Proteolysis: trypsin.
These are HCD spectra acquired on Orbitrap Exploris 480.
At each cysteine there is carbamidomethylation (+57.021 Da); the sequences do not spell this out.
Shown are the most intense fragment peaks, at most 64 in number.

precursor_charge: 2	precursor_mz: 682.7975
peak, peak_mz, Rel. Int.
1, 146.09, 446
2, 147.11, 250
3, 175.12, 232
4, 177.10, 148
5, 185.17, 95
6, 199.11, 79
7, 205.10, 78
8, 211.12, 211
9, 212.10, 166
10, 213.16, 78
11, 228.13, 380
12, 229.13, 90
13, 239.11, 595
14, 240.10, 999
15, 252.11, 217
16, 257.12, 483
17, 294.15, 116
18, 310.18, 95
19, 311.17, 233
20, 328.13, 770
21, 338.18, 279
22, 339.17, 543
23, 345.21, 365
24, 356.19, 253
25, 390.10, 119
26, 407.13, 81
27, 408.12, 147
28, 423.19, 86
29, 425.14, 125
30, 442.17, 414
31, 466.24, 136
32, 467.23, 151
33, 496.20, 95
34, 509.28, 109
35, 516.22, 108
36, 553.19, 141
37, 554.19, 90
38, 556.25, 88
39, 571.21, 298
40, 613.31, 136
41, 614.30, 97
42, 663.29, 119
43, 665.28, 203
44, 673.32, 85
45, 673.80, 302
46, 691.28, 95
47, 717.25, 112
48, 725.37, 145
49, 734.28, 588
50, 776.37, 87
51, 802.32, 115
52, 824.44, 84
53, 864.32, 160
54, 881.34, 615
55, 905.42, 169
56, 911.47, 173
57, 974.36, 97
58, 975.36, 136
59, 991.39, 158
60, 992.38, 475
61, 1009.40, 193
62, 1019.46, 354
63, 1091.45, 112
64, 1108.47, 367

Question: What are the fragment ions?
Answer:
| m/z | ion |
|---|---|
| 228.13 | int QV |
| 229.13 | a2 |
| 239.11 | b2-H2O |
| 240.10 | b2-NH3 |
| 252.11 | int NH |
| 257.12 | b2 |
| 328.13 | y3 |
| 338.18 | b3-H2O |
| 339.17 | b3-NH3 |
| 356.19 | b3 |
| 425.14 | y4-NH3 |
| 442.17 | y4 |
| 466.24 | b4-H2O |
| 467.23 | b4-NH3 |
| 496.20 | y8-H2O++ |
| 554.19 | y5-NH3 |
| 571.21 | y5 |
| 613.31 | b5-H2O |
| 614.30 | b5-NH3 |
| 673.80 | prec-H2O++ |
| 717.25 | y6-NH3 |
| 734.28 | y6 |
| 776.37 | b6-H2O |
| 864.32 | y7-NH3 |
| 881.34 | y7 |
| 905.42 | b7-H2O |
| 991.39 | y8-H2O |
| 992.38 | y8-NH3 |
| 1009.40 | y8 |
| 1019.46 | b8-H2O |
| 1091.45 | y9-NH3 |
| 1108.47 | y9 |

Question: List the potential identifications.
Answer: QQVQFYENHGD
Confidence in the match: very strong

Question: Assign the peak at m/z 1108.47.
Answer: Peak at m/z 1108.47, assigned y9: the last 9 residues (VQFYENHGD), charge 1+.

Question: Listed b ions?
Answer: b2 and b3.

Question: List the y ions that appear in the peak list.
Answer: y3, y4, y5, y6, y7, y8 and y9.